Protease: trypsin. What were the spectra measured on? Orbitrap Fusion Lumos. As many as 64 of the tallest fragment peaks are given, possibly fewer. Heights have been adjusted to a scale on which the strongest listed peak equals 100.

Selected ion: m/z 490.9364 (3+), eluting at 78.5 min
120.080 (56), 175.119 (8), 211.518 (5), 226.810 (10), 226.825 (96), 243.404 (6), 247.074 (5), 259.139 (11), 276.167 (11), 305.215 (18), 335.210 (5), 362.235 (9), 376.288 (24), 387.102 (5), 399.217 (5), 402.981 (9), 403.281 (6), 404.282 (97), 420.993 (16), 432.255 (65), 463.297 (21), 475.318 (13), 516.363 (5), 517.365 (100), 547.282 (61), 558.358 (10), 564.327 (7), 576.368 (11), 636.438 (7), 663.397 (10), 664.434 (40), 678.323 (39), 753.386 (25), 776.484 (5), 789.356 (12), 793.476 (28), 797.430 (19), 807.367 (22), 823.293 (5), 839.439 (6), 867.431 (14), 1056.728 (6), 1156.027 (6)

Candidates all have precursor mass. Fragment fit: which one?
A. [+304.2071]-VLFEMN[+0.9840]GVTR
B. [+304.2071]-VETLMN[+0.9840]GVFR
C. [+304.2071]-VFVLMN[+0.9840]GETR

The answer is A.

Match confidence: 99%
Ions assigned: 120.080 (F immonium) | 175.119 (y1) | 247.074 (internal MN[+0.9840]) | 259.139 (y2-NH3) | 276.167 (y2) | 305.215 (cleaved tag) | 376.288 (a1) | 404.282 (b1) | 432.255 (y4) | 517.365 (b2) | 547.282 (y5) | 636.438 (a3) | 664.434 (b3) | 678.323 (y6) | 789.356 (y7-H2O) | 793.476 (b4) | 807.367 (y7)